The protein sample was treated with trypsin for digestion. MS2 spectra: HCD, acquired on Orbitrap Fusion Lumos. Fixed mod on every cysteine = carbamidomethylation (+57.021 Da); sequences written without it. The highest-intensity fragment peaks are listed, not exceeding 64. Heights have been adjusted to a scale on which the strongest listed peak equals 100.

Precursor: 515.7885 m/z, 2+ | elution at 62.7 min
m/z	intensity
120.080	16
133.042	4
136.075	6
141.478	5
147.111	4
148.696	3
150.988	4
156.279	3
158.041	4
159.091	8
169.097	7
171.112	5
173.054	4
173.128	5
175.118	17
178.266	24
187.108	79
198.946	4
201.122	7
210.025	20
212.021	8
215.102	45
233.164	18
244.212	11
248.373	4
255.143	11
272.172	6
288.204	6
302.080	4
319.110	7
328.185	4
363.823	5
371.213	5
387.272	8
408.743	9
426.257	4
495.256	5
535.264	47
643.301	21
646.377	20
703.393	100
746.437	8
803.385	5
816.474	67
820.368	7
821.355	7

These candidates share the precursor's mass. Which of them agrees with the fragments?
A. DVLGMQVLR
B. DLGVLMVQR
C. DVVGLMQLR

A, sequence DVLGMQVLR. How many b and y ions match? 9 for A, 2 for B and 5 for C.

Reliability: confident, 99%
Peak identities: internal LG = 171.112 | y1 = 175.118 | a2 = 187.108 | b2 = 215.102 | y2 = 288.204 | b3 = 328.185 | y3 = 387.272 | y7^2 = 408.743 | y5 = 646.377 | y6 = 703.393 | y7 = 816.474